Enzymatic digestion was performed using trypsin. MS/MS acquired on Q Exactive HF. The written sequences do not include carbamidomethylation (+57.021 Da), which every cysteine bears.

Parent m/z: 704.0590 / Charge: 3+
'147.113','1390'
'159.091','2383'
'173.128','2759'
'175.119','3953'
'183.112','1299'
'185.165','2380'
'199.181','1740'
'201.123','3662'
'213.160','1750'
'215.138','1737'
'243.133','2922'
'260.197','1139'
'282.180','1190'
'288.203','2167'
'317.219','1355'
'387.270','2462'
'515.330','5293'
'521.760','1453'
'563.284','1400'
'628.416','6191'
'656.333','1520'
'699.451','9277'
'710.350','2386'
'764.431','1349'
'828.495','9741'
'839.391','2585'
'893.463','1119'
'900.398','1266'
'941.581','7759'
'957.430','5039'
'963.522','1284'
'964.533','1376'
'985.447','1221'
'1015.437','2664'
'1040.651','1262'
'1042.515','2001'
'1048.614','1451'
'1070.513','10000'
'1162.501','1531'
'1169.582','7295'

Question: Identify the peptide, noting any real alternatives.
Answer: {"YLEHLEDGLVLEALQVLR": "confident"}

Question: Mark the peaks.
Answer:
175.119: y1
288.203: y2
387.270: y3
515.330: y4
628.416: y5
699.451: y6
828.495: y7
941.581: y8
1040.651: y9
656.333: b5
957.430: b8
1070.513: b9
1169.582: b10
1042.515: a9
185.165: internal LV-28
213.160: internal LV
215.138: internal LE-28
243.133: internal LE

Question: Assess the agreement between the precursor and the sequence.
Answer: Against the calculated m/z of 704.0563, the error is +3.9 ppm.

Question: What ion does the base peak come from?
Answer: m/z 1070.513 corresponds to b9, i.e. the first 9 residues (YLEHLEDGL), charge 1+.

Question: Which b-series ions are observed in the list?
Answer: b5, b8, b9 and b10.

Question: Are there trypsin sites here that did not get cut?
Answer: The peptide contains none.